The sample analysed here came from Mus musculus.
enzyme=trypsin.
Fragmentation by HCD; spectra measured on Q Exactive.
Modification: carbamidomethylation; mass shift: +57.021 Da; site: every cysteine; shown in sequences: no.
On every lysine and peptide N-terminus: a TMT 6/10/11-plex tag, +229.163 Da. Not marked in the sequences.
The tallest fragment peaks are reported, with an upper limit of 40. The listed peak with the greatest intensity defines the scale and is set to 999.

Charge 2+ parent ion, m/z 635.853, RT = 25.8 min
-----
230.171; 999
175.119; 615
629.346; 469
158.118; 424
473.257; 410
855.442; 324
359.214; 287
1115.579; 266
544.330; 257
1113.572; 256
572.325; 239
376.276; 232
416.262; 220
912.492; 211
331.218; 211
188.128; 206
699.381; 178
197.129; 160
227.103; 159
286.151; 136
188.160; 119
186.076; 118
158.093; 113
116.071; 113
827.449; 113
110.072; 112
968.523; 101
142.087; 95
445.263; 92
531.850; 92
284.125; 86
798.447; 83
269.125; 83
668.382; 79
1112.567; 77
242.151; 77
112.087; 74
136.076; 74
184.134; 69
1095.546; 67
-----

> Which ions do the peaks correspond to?
175.12: y(1) +R, 416.26: y(3) +LQ, 699.38: y(6) +GPE, 798.45: y(7) +V, 912.49: y(8) +N, 359.21: b(1) +E, 473.26: b(2) +N, 572.33: b(3) +V, 629.35: b(4) +G, 855.44: b(6) +PE, 968.52: b(7) +L, 158.09: y(1)-NH3, 286.15: y(2)-NH3, 331.22: a(1), 445.26: a(2), 544.33: a(3), 827.45: a(6), 227.10: PE internal, 242.15: LQ internal, 284.13: GPE internal, 112.09: immonium R-NH3, 230.17: intact tag

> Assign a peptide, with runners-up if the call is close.
ENVGPELQR (prob. 0.99)

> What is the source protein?
Xaa-Pro aminopeptidase 2 (Xpnpep2, B1AVD1), residues 623 to 631.

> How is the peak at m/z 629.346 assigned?
The signal at m/z 629.346 is annotated b(4): the first 4 residues (ENVG), charge 1+.